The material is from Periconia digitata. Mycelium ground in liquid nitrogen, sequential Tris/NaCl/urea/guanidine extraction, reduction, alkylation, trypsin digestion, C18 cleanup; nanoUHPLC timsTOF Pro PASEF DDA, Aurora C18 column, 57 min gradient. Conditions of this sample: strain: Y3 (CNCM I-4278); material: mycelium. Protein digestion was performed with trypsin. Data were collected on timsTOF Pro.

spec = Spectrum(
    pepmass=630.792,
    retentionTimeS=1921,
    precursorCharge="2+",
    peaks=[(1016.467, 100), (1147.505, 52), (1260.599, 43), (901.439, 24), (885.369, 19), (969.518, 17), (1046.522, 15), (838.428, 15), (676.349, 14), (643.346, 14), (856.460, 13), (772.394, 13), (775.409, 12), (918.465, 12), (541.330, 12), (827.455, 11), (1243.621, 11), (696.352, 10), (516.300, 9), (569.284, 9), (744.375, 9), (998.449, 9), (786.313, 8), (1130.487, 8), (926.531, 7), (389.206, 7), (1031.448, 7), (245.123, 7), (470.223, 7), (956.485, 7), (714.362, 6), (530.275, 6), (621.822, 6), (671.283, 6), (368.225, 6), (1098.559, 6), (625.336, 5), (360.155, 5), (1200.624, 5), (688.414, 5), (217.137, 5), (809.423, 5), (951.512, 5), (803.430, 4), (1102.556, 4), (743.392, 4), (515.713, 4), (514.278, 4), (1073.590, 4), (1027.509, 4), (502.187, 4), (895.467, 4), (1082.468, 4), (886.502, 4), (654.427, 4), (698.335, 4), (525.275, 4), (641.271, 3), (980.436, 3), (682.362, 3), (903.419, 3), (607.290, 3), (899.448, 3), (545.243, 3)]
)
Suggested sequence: IMDEEQFHVL - very high
Modified residues: none; Calculated mass: 1259.5856 Da; Share of listed intensity explained: 37%; From protein: Protein kinase domain-containing protein (PDIGIT_LOCUS12050, A0A9W4XNX8); Position in protein: 173-182; Species: Periconia digitata; Precursor neutral mass: 1259.569 Da; Cleavage: one end was not made by the enzyme; Stretches of unproven order: Q6-F7, V9-L10
Peak assignments: a2 = 217.137; b3 = 360.155; y3 = 368.225; b8^2+ = 515.713; y5 = 643.346; y6 = 772.394; y7 = 901.439; y8-H2O = 998.449; y8 = 1016.467; y9-NH3 = 1130.487; y9 = 1147.505